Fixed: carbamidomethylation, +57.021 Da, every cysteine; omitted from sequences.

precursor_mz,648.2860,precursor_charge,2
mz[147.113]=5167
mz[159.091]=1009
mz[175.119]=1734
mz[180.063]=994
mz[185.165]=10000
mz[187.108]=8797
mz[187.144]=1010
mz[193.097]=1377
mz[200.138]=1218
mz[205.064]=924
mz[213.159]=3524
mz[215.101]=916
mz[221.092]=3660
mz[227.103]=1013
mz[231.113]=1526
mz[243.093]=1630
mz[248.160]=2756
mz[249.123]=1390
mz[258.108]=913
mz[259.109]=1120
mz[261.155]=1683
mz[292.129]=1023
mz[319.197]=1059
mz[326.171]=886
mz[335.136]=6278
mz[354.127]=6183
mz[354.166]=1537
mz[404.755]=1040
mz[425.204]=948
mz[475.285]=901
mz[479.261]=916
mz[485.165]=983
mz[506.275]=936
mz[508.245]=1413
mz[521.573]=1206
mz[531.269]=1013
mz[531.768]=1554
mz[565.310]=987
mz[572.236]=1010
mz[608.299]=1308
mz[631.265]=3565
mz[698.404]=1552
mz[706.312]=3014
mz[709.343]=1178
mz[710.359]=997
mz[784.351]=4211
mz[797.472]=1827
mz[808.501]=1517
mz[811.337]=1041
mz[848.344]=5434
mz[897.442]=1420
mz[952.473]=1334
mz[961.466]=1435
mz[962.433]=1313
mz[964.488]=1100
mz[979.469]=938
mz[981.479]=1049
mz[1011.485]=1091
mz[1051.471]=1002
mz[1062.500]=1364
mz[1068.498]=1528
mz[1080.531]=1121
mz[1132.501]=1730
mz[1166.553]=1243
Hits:
  YGNLFEM(ox)YDK (99%)
Chemical formula: C59H82N12O19S
Theoretical neutral mass: 1294.5540 Da
Precursor mass error: +2.7 ppm
Cleavages seen: 7 of 9
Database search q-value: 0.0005
Protein: succinate dehydrogenase (sdhA, Q6MRQ0)
Residues the ladder does not order: F5-E6, Y8-D9
Identified fragments:
ion	m/z
b3	335.136
y6	848.344
y1	147.113
y6-CH4SO	784.351
b2	221.092
b6-H2O	706.312
y9	1132.501
y9-CH4SO	1068.498
a2	193.097
y4	572.236
y3	425.204

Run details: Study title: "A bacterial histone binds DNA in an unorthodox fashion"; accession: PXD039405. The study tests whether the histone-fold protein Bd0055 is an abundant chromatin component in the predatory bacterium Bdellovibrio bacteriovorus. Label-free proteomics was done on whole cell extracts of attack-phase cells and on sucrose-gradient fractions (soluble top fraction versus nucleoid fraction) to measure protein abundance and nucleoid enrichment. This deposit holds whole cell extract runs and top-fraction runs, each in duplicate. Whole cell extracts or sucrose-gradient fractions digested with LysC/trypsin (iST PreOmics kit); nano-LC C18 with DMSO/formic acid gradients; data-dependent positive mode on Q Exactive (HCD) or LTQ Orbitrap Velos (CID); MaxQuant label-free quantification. Experimental condition: organism: Bdellovibrio bacteriovorus; material: cells; extract: whole cell extract; method: Q Exactive, HCD, 120 min gradient. Digestion enzyme: trypsin. How were the ions fragmented? By HCD.